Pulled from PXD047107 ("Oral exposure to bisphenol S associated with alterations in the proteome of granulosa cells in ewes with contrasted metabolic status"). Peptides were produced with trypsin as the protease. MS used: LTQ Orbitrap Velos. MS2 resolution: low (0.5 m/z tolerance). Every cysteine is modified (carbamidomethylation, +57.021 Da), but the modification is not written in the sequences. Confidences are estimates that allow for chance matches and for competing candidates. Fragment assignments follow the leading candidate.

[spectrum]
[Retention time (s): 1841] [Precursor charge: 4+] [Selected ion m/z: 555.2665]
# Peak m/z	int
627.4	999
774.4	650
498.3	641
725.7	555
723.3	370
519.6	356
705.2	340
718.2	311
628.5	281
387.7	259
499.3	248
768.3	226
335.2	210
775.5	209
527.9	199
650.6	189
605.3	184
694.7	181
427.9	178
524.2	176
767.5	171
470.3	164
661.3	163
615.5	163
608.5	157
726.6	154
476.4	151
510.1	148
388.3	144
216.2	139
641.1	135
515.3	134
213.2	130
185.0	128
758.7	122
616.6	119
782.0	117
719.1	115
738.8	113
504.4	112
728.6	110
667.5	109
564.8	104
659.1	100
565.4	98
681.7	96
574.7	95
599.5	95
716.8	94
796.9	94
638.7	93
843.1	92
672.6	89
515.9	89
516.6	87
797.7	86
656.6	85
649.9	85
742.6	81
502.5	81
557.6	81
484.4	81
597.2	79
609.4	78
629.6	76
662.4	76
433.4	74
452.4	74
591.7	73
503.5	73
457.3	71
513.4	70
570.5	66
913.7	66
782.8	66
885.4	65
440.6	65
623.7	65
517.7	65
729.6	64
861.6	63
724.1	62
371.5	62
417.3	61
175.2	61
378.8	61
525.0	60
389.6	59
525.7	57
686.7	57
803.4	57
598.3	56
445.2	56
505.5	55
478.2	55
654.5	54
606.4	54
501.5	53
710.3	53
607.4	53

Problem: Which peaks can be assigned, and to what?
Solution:
ion	m/z
y1	175.2
y2	335.2
y3	498.3
y4	627.4
y5	774.4
b2	216.2
b4	457.3
b9^2	515.3
b10^2	564.8
b11^2	608.5
b12^2	659.1
b13^2	723.3
y6-NH3	885.4
y3 iso1	499.3
y4 iso1	628.5
y5 iso1	775.5

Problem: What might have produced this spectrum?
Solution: SKIQKLESDVSTQM(+15.99)EYCR
Probability correct: 0.99